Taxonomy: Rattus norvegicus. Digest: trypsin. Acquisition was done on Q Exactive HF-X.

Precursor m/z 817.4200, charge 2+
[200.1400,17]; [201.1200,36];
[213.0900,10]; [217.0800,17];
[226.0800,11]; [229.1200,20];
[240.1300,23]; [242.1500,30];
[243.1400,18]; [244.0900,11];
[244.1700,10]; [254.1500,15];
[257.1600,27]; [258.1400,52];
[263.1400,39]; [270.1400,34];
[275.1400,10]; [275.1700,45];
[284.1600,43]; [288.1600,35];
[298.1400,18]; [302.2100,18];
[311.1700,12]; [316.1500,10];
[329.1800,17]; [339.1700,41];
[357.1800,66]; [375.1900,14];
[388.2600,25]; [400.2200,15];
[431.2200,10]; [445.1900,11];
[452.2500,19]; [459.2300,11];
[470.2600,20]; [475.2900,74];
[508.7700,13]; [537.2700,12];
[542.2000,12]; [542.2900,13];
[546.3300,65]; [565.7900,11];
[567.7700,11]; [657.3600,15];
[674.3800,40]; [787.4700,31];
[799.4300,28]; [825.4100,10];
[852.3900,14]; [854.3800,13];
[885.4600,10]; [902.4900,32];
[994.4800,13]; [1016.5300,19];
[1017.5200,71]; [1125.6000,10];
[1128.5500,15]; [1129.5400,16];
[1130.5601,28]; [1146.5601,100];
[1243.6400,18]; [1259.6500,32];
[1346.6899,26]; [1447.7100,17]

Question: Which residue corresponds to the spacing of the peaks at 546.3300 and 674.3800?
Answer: Here the gap is 128.0500, a match for glutamine (Q) with its residue mass of 128.0586.

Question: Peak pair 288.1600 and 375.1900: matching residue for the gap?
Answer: Difference 87.0300, in line with serine (S) (residue mass 87.0320).

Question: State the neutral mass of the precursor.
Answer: The value is 1632.825 Da, the product of (m/z − 1.00728) and 2.

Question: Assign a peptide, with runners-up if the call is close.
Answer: SVTSLEDDLQASIQK
Probability correct: 0.99
Runners-up: nothing close

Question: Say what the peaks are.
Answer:
1146.5601	y10
475.2900	y4
1017.5200	y9
357.1800	b4-H2O
546.3300	y5
258.1400	y2-NH3
275.1700	y2
674.3800	y6
288.1600	b3
270.1400	b3-H2O
1259.6500	y11
902.4900	y8
787.4700	y7
242.1500	LQ internal
257.1600	y2-H2O
1346.6899	y12
388.2600	y3
229.1200	DL internal
470.2600	b5-H2O
329.1800	SIQ internal
1447.7100	y13
1129.5400	y10-NH3
657.3600	y6-NH3
400.2200	LQAS internal
1128.5500	y10-H2O
375.1900	b4
311.1700	SIQ-H2O internal
885.4600	y8-NH3

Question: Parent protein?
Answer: Sideroflexin-1 (Sfxn1, Q63965), residues 294 to 308.